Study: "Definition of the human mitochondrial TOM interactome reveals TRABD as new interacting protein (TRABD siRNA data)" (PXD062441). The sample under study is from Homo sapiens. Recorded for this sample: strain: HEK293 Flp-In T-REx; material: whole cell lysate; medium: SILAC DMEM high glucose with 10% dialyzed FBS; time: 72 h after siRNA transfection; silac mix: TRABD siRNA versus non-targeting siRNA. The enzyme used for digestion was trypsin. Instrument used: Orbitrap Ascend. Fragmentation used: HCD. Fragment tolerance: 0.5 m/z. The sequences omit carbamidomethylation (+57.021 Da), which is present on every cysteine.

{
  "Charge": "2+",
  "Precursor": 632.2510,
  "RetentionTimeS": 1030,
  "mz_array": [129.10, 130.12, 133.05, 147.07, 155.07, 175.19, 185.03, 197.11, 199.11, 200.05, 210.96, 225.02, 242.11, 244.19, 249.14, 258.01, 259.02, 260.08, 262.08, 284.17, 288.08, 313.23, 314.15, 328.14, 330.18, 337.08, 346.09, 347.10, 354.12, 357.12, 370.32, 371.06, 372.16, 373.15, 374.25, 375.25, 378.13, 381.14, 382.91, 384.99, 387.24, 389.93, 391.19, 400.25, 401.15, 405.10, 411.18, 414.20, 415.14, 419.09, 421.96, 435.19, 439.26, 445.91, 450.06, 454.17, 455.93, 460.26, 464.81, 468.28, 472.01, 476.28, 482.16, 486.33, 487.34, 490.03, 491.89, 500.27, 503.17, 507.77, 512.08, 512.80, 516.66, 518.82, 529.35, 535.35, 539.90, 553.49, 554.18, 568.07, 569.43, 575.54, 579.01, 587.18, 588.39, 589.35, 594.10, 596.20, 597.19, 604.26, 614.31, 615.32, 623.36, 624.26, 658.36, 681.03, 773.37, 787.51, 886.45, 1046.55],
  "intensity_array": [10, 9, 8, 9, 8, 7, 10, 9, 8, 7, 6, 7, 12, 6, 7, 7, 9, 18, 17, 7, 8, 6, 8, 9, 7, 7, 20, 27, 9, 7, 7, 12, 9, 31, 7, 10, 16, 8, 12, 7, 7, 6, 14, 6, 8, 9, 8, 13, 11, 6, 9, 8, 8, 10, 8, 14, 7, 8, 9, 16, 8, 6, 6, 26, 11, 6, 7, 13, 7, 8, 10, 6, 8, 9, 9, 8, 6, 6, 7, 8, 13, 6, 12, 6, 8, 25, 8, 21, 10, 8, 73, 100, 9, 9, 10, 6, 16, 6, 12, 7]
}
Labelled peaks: 185.03 is y(1)+, 313.23 is y(2)+, 414.20 is y(3)+, 529.35 is y(4)+, 658.36 is y(5)+, 773.37 is y(6)+, 387.24 is y(6)++, 886.45 is y(7)+, 1046.55 is y(8)+, 378.13 is b(3)+, 133.05 is a(1)+, 623.36 is p-H2O++
Proposed sequence: CGCLDEDTQR(+10.01) - 90%
Monoisotopic mass: 1262.4895 Da
Error: -1.6 ppm
Protein's organism: Homo sapiens
Measured neutral mass: 1262.487 Da
Order not shown by the fragments: C1-G2